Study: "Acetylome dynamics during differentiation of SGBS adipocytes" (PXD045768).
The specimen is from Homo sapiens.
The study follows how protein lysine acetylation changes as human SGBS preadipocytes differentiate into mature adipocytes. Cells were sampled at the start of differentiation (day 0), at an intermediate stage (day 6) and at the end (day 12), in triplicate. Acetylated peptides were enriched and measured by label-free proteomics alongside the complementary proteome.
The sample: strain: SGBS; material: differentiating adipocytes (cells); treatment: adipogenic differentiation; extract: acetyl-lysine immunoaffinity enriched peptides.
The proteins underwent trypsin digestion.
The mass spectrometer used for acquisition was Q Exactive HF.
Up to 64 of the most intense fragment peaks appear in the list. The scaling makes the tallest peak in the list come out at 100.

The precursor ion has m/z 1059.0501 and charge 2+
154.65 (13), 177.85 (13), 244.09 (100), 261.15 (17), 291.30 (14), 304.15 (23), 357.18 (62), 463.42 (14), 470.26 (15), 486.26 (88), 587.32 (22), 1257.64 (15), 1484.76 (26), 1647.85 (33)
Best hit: DQLIYNLLK(carb)EEQTPQNK
Confidence in the match: good
Modifications: carbamylation on K9
Elemental formula: C92H149N25O32
Theoretical neutral mass: 2116.0800 Da
Precursor error: +2.6 ppm
Matched intensity: 83%
Cleavages seen: 8 of 16
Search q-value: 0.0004
Protein: L-lactate dehydrogenase A chain (LDHA, P00338)
Position in protein: 6-22
Taxon: Homo sapiens
Measured neutral mass: 2116.086 Da
Explained peaks:
261.15	y2
486.26	y4
587.32	y5
1257.64	y10
1484.76	y12
1647.85	y13
244.09	b2
357.18	b3
470.26	b4